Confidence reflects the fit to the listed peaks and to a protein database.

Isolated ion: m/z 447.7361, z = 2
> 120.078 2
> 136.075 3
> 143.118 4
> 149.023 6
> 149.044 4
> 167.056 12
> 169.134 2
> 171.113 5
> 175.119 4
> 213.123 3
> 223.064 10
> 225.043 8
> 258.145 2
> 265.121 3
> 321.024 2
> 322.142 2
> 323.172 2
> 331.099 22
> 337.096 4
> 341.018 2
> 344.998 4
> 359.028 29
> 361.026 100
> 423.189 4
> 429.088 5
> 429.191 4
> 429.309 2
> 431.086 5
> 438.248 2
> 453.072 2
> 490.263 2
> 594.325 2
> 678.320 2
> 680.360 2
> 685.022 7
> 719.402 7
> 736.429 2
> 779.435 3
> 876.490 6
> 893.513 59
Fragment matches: 265.121 y2; 322.142 y3; 423.189 y4; 171.113 b2; 258.145 b3; 143.118 a2
Candidates:
* VASTITGVM(ox), very likely
Modified residues: oxidation on M9; Chemical formula: C37H67N9O14S; Precursor mass error: +5.4 ppm; Share of listed intensity explained: 6%; Bonds covered: 5 of 8; Precursor neutral mass: 893.458 Da

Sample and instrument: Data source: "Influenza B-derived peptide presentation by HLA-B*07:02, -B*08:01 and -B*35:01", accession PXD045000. Sample species: Homo sapiens. Recorded for this sample: strain: C1R.B*35:01; material: B-lymphoblastoid cells; genotype: transfected with HLA-B*35:01; treatment: uninfected; extract: HLA class I peptides immunopurified with W6/32 antibody; fraction: pool 6. No protease was added before measurement. Mass spectrometer: Q Exactive.